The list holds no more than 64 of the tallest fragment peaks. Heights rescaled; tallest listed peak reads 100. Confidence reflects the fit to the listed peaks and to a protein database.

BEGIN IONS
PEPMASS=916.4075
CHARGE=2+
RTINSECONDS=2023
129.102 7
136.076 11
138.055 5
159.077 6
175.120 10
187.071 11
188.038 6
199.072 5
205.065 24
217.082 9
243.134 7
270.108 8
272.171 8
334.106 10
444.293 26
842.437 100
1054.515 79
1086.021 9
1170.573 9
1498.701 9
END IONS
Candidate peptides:
#1 GM(ox)ESELDPDPEGDLGVR, probability 0.90
Molecular formula: C74H118N20O32S
Precursor mass error: +3.4 ppm
Cleavages seen: 6 of 16
Taxon: Mus musculus
Measured neutral mass: 1830.800 Da
Interpreted peaks:
159.077: int EG-CO
175.120: y1+
187.071: int EG
199.072: int ES-H2O
205.065: b2+
217.082: int ES
243.134: int EL
270.108: b3-CH4SO+
334.106: b3+
444.293: y4+
842.437: y8+
1054.515: y10+
1498.701: y14+

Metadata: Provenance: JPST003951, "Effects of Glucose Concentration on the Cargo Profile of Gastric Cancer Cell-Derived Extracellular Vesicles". The sample comes from Mus musculus. Sample details: strain: GAN-KP gastric cancer cells; material: extracellular vesicles from conditioned medium. Cleaved with trypsin. Acquisition was done on Q Exactive.